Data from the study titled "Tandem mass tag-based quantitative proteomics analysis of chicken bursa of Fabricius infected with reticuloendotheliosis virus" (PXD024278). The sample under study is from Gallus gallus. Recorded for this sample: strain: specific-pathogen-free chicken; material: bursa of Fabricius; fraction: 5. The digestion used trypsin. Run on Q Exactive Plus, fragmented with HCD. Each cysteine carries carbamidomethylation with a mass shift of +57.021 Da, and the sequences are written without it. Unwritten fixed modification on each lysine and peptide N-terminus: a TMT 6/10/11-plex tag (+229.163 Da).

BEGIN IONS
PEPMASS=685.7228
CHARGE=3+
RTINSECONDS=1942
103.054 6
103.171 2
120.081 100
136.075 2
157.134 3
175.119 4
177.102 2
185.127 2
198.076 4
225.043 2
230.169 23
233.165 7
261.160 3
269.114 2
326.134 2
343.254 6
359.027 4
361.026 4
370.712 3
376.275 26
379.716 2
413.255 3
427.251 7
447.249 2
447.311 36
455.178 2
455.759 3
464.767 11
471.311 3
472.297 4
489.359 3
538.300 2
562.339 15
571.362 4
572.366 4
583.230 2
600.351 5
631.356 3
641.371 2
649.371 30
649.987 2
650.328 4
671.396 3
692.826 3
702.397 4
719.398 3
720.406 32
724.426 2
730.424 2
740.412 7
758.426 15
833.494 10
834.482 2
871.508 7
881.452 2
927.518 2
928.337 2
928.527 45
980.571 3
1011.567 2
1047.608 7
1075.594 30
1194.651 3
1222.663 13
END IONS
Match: IQEGTLGFFIASDAK
Confidence: 0.99
PTMs: only the fixed ones; Molecular formula: C89[13C]8H153N19[15N]2O27; Calculated mass: 2054.1454 Da; Bonds covered: 13 of 14; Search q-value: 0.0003; Taxon: Gallus gallus; Stretches of unproven order: G4-T5
Identified fragments: 120.08: Imm-F; 157.13: int IA-CO; 185.13: int IA; 230.17: whole tag; 233.17: int FI-CO; 261.16: int FI; 343.25: b_1+; 376.28: y_1+; 447.31: y_2+; 471.31: b_2+; 562.34: y_3+; 600.35: b_3+; 631.36: y_4-H2O+; 649.37: y_4+; 702.40: y_5-H2O+; 719.40: y_12-H2O++; 720.41: y_5+; 730.42: a_5+; 740.41: b_5-H2O+; 758.43: b_5+; 833.49: y_6+; 871.51: b_6+; 928.53: b_7+; 1075.59: b_8+; 1222.66: b_9+